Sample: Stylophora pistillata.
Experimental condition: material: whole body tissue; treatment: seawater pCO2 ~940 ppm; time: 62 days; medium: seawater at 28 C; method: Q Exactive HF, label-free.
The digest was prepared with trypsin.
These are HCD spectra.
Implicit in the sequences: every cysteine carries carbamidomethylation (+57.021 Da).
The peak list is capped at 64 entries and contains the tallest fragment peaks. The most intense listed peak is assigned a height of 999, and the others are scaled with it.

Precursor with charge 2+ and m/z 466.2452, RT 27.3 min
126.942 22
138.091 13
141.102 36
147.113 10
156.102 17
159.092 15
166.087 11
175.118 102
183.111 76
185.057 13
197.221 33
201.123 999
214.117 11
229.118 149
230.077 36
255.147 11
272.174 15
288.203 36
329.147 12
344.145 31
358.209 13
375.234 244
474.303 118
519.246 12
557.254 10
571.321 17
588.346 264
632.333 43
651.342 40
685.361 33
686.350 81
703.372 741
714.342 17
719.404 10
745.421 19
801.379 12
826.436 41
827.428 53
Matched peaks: 175.118 y(1), 288.203 y(2), 375.234 y(3), 474.303 y(4), 588.346 y(5), 703.372 y(6), 229.118 b(2), 344.145 b(3), 557.254 b(5), 358.209 y(3)-NH3, 571.321 y(5)-NH3, 685.361 y(6)-H2O, 686.350 y(6)-NH3, 201.123 a(2), 214.117 int(NV), 230.077 int(DN), 329.147 int(DNV)
Peptide call: DLDNVSIR, probability 99%
PTMs: none
Elemental formula: C38H66N12O15
Monoisotopic mass: 930.4771 Da
Precursor mass error: -1.3 ppm
Matched intensity: 85%
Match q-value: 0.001
Source protein: Uncharacterized protein (AWC38_SpisGene1471, A0A2B4SYK6)
Neutral mass: 930.476 Da